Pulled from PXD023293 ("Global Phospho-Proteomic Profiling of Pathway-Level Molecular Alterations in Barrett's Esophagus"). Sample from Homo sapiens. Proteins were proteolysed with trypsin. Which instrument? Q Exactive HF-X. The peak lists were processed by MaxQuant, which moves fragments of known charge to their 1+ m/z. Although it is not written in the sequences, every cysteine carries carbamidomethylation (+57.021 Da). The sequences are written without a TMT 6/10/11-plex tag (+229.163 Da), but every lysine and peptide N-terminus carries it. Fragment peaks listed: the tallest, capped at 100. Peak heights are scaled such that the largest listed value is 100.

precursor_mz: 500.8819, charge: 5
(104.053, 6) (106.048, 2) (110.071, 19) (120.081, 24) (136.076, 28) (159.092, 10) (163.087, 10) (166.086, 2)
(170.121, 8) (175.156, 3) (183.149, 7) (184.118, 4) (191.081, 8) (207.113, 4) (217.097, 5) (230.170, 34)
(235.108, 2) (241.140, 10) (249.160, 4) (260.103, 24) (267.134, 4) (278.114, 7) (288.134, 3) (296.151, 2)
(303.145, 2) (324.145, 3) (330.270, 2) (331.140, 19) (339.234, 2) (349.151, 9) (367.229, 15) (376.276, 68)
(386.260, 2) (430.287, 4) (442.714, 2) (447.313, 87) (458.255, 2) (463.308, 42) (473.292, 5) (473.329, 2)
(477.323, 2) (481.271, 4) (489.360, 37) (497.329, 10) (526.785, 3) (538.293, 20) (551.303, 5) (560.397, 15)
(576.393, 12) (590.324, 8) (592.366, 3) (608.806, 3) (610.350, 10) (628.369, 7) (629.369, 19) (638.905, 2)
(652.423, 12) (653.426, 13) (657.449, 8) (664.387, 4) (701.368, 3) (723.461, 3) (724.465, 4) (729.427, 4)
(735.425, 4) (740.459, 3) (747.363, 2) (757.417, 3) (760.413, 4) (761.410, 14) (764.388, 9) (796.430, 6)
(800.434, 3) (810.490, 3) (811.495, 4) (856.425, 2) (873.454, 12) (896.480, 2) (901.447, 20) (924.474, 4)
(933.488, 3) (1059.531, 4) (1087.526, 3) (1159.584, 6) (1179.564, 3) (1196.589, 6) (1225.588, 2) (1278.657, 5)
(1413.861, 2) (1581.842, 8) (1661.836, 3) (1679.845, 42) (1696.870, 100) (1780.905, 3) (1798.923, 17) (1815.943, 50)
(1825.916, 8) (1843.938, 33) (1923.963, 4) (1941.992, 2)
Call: HNGPEHWHKDFPIAK (almost certain, 99%)
PTMs: only the fixed ones
Calculated mass: 2499.3744 Da
Share of listed intensity explained: 59%
Cleavages seen: 13 of 14
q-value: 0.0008
Protein match: Carbonic anhydrase 2 (CA2, P00918)
Organism: Homo sapiens
Residues the ladder does not order: P4-E5
Identified fragments: 110.071 immonium H | 120.081 immonium F | 159.092 immonium W | 184.118 b1(2+) | 230.170 tag ion | 241.140 b2(2+) | 296.151 internal-HW-CO | 324.145 internal-HW | 339.234 a1 | 367.229 b1 | 376.276 y1 | 430.287 y2-NH3 | 442.714 b6-NH3(2+) | 447.313 y2 | 473.292 internal-KD | 481.271 b2 | 538.293 b3 | 560.397 y3 | 610.350 internal-HKD | 638.905 y7(2+) | 657.449 y4 | 747.363 b5-NH3 | 757.417 internal-HKDF | 764.388 b5 | 796.430 internal-WHKD | 873.454 a6 | 901.447 b6 | 1059.531 a7 | 1087.526 b7 | 1413.861 y8 | 1581.842 b9 | 1679.845 b10-NH3 | 1696.870 b10 | 1815.943 a11 | 1825.916 b11-H2O | 1843.938 b11 | 1923.963 b12-NH3